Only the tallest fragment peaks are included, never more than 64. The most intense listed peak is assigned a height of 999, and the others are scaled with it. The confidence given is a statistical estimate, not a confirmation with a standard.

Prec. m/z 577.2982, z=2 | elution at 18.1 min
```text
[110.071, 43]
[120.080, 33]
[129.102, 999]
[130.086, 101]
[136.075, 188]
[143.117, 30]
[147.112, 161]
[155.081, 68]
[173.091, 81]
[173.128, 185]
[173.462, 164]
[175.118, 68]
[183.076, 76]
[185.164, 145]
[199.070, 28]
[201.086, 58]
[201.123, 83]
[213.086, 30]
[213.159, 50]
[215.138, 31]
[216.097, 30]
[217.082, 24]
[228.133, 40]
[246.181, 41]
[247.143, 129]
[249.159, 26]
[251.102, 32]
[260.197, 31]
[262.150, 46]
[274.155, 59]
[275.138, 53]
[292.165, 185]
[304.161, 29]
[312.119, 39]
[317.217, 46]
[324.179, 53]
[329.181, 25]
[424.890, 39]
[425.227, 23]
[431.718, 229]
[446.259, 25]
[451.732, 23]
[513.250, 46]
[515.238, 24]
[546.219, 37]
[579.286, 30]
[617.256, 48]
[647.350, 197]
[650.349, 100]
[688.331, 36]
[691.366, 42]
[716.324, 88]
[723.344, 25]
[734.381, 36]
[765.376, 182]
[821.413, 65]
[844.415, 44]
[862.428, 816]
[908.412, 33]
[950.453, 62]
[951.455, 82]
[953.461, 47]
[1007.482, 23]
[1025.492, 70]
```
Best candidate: KYPN(+0.98)GFEAVK
Confidence: 0.99
Modifications: deamidation on N4
Elemental formula: C54H80N12O16
Precursor mass error: +0.3 ppm
Cleavages seen: 8 of 9
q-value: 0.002
Order taken from the database: G5-F6
Ion assignments: y1 = 147.112; y2 = 246.181; y3 = 317.217; y4 = 446.259; y6 = 650.349; y7 = 765.376; y8 = 862.428; y8^2 = 431.718; y9 = 1025.492; y9^2 = 513.250; b2 = 292.165; b8 = 908.412; b9 = 1007.482; y1-H2O = 129.102; y1-NH3 = 130.086; y8-H2O = 844.415; b2-H2O = 274.155; b2-NH3 = 275.138; internal EA-CO = 173.091; internal EA-H2O = 183.076; internal EA = 201.086; internal PN(+0.98) = 213.086; internal PN(+0.98)GFE = 546.219; internal PN(+0.98)GFEA = 617.256; imm F = 120.080; imm Y = 136.075

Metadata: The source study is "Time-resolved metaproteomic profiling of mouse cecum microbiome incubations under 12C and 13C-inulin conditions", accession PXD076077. Mouse cecal microbial communities were incubated anaerobically in diluted medium with inulin, either unlabeled or uniformly 13C-labeled, to trace substrate assimilation into proteins by proteomic stable isotope probing. Samples were taken over a 24-hour time course (0–24 h) with biological replicates and analysed by label-free metaproteomics. Peptides were produced with trypsin as the protease. The peptide ions were fragmented by HCD; the mass spectrometer was Orbitrap Fusion.